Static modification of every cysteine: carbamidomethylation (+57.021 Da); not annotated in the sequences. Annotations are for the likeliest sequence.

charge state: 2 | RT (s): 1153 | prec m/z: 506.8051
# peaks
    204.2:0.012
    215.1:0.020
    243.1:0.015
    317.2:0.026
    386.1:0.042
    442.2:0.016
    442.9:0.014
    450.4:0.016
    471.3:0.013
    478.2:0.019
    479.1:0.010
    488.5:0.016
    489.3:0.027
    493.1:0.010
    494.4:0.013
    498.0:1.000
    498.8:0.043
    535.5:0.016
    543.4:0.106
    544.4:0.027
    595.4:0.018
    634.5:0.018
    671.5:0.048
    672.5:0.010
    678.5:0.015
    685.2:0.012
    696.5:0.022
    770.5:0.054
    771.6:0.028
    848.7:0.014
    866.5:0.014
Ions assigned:
204.2 → y2
317.2 → y3
386.1 → y7++
498.0 → parent-H2O++
543.4 → y5
544.4 → y5 isotope
671.5 → y6
672.5 → y6 isotope
696.5 → b6
770.5 → y7
771.6 → y7 isotope
Suggested sequence: EIVKPELGK
Probability: 99%
Not ruled out: none found
PTMs: none | Formula: C46H81N11O14 | Mass error: -0.8 ppm | Share of listed intensity explained: 80% | Backbone bonds with an ion: 5 of 8 | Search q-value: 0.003 | Protein: Protein YwqH (ywqH, P96720) | Location: 48-56 | Organism: Bacillus subtilis | Precursor neutral mass: 1011.596 Da

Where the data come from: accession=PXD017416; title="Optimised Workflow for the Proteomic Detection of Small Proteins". The sample was obtained from Bacillus subtilis subsp. subtilis str. 168. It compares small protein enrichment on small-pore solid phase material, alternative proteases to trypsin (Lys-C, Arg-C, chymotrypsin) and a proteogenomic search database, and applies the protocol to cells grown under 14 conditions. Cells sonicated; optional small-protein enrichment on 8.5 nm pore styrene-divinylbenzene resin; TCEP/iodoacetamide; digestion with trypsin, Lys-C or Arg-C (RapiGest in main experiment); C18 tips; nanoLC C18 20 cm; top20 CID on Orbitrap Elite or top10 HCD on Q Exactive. Experimental condition: strain: 168 trp+; material: cells (intracellular proteins); extract: Lys-C digest; method: LTQ Orbitrap Elite, CID. Enzyme used for proteolysis: trypsin. Method used for fragmentation: CID. Expect fragment mass errors of up to 0.5 m/z.